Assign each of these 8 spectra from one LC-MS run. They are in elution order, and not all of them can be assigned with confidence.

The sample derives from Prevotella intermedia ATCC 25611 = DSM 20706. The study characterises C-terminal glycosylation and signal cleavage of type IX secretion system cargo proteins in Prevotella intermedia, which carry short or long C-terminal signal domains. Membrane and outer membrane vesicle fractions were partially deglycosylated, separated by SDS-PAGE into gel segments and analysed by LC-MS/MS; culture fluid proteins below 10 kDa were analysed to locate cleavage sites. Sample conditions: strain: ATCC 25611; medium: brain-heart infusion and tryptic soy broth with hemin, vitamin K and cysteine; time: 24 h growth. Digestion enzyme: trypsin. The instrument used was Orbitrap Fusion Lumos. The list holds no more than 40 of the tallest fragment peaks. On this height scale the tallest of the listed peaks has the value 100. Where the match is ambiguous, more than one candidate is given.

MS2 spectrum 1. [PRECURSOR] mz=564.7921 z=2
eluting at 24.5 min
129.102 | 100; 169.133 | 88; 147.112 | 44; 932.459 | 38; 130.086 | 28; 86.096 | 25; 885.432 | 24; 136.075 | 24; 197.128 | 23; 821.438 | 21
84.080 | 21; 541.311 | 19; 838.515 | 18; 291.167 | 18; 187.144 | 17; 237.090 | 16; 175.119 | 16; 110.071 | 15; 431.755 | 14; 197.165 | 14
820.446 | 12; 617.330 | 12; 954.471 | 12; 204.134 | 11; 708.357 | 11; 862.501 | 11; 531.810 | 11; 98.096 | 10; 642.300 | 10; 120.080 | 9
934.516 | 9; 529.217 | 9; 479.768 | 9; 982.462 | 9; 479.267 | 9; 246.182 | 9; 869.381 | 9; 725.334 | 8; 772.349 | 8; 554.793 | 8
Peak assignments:
147.11,y1+
204.13,y2+
291.17,y3+
541.31,y5+
932.46,y8+
197.13,b2+
725.33,b6+
982.46,b9+
129.10,y1-H2O+
130.09,y1-NH3+
169.13,a2+
529.22,int(NNYH)
84.08,Imm-K-NH3
86.10,Imm-L/I
110.07,Imm-H
136.08,Imm-Y
Ranked matches:
1. [+26.0157]-AVNNYHISGK, 0.85
Share of listed intensity explained: 62%; Bond coverage: 6 of 9

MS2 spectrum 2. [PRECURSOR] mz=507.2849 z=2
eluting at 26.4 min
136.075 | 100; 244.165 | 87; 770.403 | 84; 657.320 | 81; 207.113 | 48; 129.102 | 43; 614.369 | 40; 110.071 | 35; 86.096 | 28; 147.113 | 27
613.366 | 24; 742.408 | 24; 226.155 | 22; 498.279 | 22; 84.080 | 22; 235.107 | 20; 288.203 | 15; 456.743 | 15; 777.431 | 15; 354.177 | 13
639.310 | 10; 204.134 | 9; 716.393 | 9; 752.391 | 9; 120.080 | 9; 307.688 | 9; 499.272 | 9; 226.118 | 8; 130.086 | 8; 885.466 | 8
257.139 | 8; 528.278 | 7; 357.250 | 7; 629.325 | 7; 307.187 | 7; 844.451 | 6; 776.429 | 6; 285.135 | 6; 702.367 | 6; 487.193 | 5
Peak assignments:
147.11,y1+
244.17,y2+
357.25,y3+
702.37,y6+
528.28,b4+
657.32,b5+
770.40,b6+
129.10,y1-H2O+
130.09,y1-NH3+
226.16,y2-H2O+
639.31,b5-H2O+
752.39,b6-H2O+
629.33,a5+
742.41,a6+
498.28,parent-H2O++
84.08,Imm-K-NH3
86.10,Imm-L/I
Ranked matches:
1. [+42.0106]-LRSEELPK, 0.85
Share of listed intensity explained: 54%; Bond coverage: 5 of 7; Species: Prevotella intermedia

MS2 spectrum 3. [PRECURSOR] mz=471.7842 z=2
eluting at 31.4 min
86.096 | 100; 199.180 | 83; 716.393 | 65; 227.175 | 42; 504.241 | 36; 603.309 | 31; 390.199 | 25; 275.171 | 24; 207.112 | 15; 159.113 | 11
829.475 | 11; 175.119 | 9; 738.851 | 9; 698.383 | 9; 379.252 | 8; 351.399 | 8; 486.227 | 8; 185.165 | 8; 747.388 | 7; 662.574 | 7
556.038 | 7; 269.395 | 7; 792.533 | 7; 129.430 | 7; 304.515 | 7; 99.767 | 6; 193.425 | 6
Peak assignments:
275.17,y3+
390.20,y4+
504.24,y5+
603.31,y6+
716.39,y7+
829.48,y8+
227.18,b2+
199.18,a2+
86.10,Imm-L/I
Ranked matches:
1. ILLVNN[+0.9840]GAK, 0.99
Share of listed intensity explained: 74%; Bond coverage: 6 of 8

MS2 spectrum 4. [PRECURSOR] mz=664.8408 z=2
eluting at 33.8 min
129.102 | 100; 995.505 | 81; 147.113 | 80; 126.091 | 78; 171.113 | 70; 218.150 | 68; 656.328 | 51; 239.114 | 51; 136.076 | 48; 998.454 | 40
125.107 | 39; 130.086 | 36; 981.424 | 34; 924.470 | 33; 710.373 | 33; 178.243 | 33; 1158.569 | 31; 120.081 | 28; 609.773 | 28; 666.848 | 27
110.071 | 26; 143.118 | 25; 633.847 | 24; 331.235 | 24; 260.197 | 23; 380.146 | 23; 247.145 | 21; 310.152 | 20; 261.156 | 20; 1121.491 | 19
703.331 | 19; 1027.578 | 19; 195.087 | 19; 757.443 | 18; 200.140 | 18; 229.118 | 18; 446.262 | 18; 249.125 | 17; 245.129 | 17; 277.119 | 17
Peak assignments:
147.11,y1+
218.15,y2+
331.24,y3+
446.26,y4+
710.37,y6+
924.47,y8+
995.51,y9+
1158.57,y10+
171.11,b1+
998.45,b8+
129.10,y1-H2O+
130.09,y1-NH3+
200.14,y2-H2O+
703.33,b6-NH3+
981.42,b8-NH3+
143.12,a1+
656.33,parent-NH3++
229.12,int(DI)
380.15,int(TYD)
136.08,Imm-Y
Ranked matches:
1. [+42.0106]-KYADVTYDIAK, 0.90
Share of listed intensity explained: 61%; Bond coverage: 8 of 10; Species: Prevotella intermedia

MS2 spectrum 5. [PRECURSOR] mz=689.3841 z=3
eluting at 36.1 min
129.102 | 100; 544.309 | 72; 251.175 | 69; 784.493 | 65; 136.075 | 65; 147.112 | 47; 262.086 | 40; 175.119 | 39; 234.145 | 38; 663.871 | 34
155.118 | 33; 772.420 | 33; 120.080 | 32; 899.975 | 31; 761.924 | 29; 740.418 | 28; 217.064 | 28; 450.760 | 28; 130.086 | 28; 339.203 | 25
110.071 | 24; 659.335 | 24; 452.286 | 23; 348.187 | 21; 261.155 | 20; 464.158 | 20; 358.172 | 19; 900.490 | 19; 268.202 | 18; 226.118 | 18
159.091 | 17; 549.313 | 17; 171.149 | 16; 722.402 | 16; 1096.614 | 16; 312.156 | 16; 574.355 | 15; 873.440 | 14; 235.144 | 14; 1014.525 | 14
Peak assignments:
147.11,y1+
261.16,y2+
348.19,y3+
544.31,y5+
659.34,y6+
772.42,y7+
450.76,y8++
663.87,y12++
899.98,y16++
268.20,b2+
740.42,b6+
761.92,b13++
129.10,y1-H2O+
130.09,y1-NH3+
251.18,b2-NH3+
722.40,b6-H2O+
312.16,int(DPV)
Ranked matches:
1. [+26.0157]-IKELTEPETVKLDPVSNK, 0.80

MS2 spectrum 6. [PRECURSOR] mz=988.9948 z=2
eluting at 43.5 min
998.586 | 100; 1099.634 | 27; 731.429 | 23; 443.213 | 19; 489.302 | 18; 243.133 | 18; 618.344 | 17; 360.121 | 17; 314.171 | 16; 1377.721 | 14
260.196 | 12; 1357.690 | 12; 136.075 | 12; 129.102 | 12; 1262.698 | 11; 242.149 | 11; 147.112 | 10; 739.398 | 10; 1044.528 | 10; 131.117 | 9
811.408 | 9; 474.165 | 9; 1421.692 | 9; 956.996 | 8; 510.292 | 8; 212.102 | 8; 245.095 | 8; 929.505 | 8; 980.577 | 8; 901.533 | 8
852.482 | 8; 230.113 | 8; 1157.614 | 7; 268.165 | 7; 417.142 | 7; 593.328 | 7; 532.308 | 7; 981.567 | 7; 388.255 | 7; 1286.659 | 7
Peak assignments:
147.11,y1+
260.20,y2+
388.26,y3+
489.30,y4+
618.34,y5+
731.43,y6+
901.53,y8+
998.59,y9+
1099.63,y10+
1262.70,y11+
1377.72,y12+
811.41,y14++
242.15,b2+
129.10,y1-H2O+
980.58,y9-H2O+
981.57,y9-NH3+
957.00,parent-CH4SO++
212.10,int(GGP)
230.11,int(TQ)
243.13,int(LE)
245.10,int(PM[+15.9949])
268.17,int(PGI)
360.12,int(PM[+15.9949]D)
417.14,int(GPM[+15.9949]D)
510.29,int(PGILE)
136.08,Imm-Y
Ranked matches:
1. LQGGPM[+15.9949]DYTPGILETQLK, 0.85
2. LQGGP[+15.9949]MDYTPGILETQLK, 0.05
Share of listed intensity explained: 74%; Bond coverage: 13 of 17

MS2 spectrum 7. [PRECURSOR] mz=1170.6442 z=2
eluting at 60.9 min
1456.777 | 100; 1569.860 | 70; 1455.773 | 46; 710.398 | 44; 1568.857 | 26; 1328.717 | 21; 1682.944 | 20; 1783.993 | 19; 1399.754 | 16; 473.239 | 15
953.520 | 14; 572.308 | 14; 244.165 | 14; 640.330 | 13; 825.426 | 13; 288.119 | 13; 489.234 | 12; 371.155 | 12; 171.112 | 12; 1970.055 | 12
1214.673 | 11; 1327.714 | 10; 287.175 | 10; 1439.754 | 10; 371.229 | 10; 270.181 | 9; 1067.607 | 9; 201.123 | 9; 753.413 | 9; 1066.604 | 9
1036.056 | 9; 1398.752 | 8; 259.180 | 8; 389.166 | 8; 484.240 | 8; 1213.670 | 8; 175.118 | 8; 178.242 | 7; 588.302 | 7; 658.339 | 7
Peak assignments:
175.12,y1+
710.40,y6+
825.43,y7+
953.52,y8+
1066.60,y9+
1213.67,y10+
1327.71,y11+
1398.75,y12+
1455.77,y13+
1568.86,y14+
171.11,b2+
270.18,b3+
371.23,b4+
658.34,b7+
640.33,b7-H2O+
753.41,b8-H2O+
288.12,int(TGE)
389.17,int(TGET)
1067.61,y9+ iso1
1214.67,y10+ iso1
1328.72,y11+ iso1
1399.75,y12+ iso1
1456.78,y13+ iso1
1569.86,y14+ iso1
Ranked matches:
1. GLVTGETIIGANFIKDFFAGIR isolated at M+1, 0.98
Share of listed intensity explained: 73%; Bond coverage: 14 of 21

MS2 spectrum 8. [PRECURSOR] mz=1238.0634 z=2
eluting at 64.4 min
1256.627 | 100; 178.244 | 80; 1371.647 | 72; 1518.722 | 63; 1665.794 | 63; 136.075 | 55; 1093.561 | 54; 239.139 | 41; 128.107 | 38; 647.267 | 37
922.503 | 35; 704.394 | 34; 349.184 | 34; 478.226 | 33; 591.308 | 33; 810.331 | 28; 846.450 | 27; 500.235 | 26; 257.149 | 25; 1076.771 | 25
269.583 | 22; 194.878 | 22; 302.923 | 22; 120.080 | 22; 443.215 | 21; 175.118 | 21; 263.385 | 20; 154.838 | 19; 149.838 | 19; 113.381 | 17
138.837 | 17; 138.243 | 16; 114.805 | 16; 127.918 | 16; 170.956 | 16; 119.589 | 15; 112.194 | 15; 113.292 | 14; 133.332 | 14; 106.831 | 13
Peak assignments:
175.12,y1+
349.18,y3+
478.23,y4+
591.31,y5+
704.39,y6+
922.50,y8+
1093.56,y10+
1256.63,y11+
1371.65,y12+
1518.72,y13+
1665.79,y14+
257.15,b2+
443.22,b4+
500.24,b5+
647.27,b6+
810.33,b7+
239.14,b2-H2O+
128.11,a1+
120.08,Imm-F
136.08,Imm-Y
Ranked matches:
1. [+42.0106]-LTADGM[+15.9949]YFFDYGNAFLLESSR, 0.90
Share of listed intensity explained: 66%; Bond coverage: 15 of 20; Species: Prevotella intermedia